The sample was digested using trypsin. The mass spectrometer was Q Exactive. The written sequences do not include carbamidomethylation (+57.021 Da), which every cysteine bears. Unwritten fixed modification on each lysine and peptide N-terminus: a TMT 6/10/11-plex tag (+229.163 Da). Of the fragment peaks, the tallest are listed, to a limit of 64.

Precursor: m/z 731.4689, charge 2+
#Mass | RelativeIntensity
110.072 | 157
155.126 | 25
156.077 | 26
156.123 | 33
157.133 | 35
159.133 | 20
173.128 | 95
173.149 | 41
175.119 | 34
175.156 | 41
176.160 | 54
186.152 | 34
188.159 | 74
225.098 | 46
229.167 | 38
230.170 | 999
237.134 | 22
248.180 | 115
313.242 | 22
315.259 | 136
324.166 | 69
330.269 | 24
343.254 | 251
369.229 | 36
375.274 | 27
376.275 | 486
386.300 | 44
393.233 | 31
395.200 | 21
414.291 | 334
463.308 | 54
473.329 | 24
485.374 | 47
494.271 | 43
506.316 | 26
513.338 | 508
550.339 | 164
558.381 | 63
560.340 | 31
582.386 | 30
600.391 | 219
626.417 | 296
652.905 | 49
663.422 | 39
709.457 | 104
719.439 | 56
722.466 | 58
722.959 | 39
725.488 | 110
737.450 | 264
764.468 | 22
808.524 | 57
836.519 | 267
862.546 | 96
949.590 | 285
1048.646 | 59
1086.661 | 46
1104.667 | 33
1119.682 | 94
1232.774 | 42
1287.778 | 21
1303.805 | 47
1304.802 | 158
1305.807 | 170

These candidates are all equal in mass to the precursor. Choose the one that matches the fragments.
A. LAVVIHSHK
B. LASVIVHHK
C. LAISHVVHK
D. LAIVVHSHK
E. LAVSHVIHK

E, peptide LAVSHVIHK. The b and y ions that match come to 9 for A, 11 for B, 9 for C, 9 for D and 15 for E.

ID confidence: almost certain, 99%
Peak identities: 376.275 y1+ +K; 513.338 y2+ +H; 626.417 y3+ +I; 725.488 y4+ +V; 862.546 y5+ +H; 1048.646 y7+ +VS; 1119.682 y8+ +A; 560.340 y8++; 343.254 b1+ +L; 414.291 b2+ +A; 600.391 b4+ +VS; 737.450 b5+ +H; 369.229 b5++; 836.519 b6+ +V; 1086.661 b8+ +IH; 582.386 b4-H2O+; 719.439 b5-H2O+; 315.259 a1+; 386.300 a2+; 709.457 a5+; 808.524 a6+; 722.466 prec-H2O++; 722.959 prec-NH3++; 225.098 internal SH; 237.134 internal HV; 324.166 internal VSH; 395.200 internal AVSH; 110.072 imm(H); 230.170 whole tag